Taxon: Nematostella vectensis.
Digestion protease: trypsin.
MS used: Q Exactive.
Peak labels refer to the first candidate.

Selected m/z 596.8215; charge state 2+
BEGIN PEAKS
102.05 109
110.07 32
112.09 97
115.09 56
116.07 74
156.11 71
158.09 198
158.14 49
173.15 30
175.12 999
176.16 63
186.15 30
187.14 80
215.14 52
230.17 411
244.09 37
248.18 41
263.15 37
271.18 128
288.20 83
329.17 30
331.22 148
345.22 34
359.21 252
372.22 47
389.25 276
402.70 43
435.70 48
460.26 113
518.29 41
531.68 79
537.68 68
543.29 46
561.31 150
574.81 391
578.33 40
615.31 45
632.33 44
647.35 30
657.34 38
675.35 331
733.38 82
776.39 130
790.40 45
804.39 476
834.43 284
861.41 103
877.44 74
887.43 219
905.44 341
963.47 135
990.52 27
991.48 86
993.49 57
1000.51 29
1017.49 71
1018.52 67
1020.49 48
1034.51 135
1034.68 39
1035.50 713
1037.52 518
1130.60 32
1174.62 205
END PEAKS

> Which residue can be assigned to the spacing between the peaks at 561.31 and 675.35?
A gap of 114.04 fits asparagine (N), residue mass 114.04.

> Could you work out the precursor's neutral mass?
1191.628 Da, obtained as 2 × (m/z − 1.00728).

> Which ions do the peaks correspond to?
175.12 is y1, 288.20 is y2, 389.25 is y3, 518.29 is y4, 632.33 is y5, 733.38 is y6, 834.43 is y7, 359.21 is b1, 460.26 is b2, 561.31 is b3, 675.35 is b4, 804.39 is b5, 905.44 is b6, 1018.52 is b7, 158.09 is y1-NH3, 271.18 is y2-NH3, 372.22 is y3-NH3, 615.31 is y5-NH3, 543.29 is b3-H2O, 657.34 is b4-H2O, 887.43 is b6-H2O, 1000.51 is b7-H2O, 331.22 is a1, 647.35 is a4, 776.39 is a5, 877.44 is a6, 187.14 is TL-CO internal, 215.14 is TL internal, 244.09 is NE internal, 102.05 is imm. E, 112.09 is imm. R-NH3, 230.17 is intact tag

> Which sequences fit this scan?
[TMT6plex]-ETTNETLR (0.99)

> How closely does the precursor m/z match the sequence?
The calculated m/z is 596.8222, so the error is -1.2 ppm.